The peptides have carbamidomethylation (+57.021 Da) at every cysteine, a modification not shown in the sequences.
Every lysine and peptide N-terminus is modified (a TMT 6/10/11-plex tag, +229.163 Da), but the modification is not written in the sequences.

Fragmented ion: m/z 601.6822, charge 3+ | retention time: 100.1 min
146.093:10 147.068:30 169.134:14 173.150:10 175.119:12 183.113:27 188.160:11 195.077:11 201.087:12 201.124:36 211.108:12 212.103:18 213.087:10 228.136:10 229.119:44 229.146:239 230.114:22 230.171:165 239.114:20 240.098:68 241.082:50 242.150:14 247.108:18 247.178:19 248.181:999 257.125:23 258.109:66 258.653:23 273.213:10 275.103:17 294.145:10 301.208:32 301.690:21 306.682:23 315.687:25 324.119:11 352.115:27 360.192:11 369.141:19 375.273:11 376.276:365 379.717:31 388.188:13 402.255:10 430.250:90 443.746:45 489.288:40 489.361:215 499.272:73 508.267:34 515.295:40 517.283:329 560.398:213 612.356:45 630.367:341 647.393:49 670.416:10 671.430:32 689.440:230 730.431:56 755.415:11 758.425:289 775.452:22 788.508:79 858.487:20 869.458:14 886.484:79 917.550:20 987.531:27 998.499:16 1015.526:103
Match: AESLQQEVEALK
Posterior probability: 99%
Competing matches: none
Molecular formula: C73[13C]8H137N17[15N]2O26
Cleavages seen: 11 of 11
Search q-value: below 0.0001
Source protein: Dynactin subunit 1 (Dctn1, O08788)
Protein positions: 318-329
Observed mass: 1802.025 Da
Stretches of unproven order: none
Fragment annotation:
m/z 183.113: int(SL-H2O)
m/z 201.087: int(EA)
m/z 201.124: int(SL)
m/z 211.108: int(EV-H2O)
m/z 229.119: int(EV)
m/z 230.114: int(QE-CO)
m/z 230.171: cleaved tag
m/z 240.098: int(QE-H2O)
m/z 242.150: int(LQ)
m/z 257.125: int(QQ)
m/z 258.109: int(QE)
m/z 273.213: a1
m/z 301.208: b1
m/z 376.276: y1
m/z 402.255: a2
m/z 430.250: b2
m/z 489.288: a3
m/z 489.361: y2
m/z 499.272: b3-H2O
m/z 517.283: b3
m/z 560.398: y3
m/z 612.356: b4-H2O
m/z 630.367: b4
m/z 671.430: y4-H2O
m/z 689.440: y4
m/z 730.431: a5
m/z 758.425: b5
m/z 788.508: y5
m/z 858.487: a6
m/z 869.458: b6-NH3
m/z 886.484: b6
m/z 917.550: y6
m/z 987.531: a7
m/z 998.499: b7-NH3
m/z 1015.526: b7

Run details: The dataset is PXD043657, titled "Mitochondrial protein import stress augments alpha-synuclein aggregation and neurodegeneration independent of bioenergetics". Sampled organism(s): Mus musculus. Recorded for this sample: material: spinal cord, Triton X-100 insoluble fraction; extract: 0.5% Triton X-100 insoluble fraction. Digestion enzyme: trypsin. The instrument was Orbitrap Fusion Lumos.